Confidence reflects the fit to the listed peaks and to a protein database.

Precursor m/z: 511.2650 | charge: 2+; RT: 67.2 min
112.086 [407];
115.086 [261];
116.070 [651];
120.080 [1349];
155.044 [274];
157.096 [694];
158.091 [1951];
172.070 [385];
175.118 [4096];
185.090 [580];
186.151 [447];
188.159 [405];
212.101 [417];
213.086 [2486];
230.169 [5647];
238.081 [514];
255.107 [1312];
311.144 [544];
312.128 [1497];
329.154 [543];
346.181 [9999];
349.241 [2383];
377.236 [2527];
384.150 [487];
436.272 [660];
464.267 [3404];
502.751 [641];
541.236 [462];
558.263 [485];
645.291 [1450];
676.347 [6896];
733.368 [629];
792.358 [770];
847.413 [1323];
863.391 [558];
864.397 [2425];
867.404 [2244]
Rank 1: [TMT6plex]-FSPDGNR [98%]
Modifications: a TMT 6/10/11-plex tag on the N-terminus; Elemental formula: C41[13C]4H69N12[15N]O14; Error: -3.6 ppm; Share of listed intensity explained: 80%; Stretches of unproven order: P3-D4
Fragment assignments:
346.181  y3
676.347  b4
230.169  cleaved tag
175.118  y1
464.267  b2
377.236  b1
213.086  internal PD
349.241  a1
158.091  y1-17
645.291  y6
120.080  imm(F)
847.413  b6
157.096  internal SP-28
436.272  a2
502.751  p-17^2
733.368  b5
185.090  internal SP
329.154  y3-17
384.150  internal PDGN
558.263  y5
541.236  y5-17
112.086  imm(R-17)
172.070  internal GN

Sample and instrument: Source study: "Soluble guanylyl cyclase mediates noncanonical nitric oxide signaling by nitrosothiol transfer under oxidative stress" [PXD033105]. Organisms in this study: Mus musculus and Rattus norvegicus. Digestion of the proteins employed trypsin. Note that the instrument was Q Exactive HF.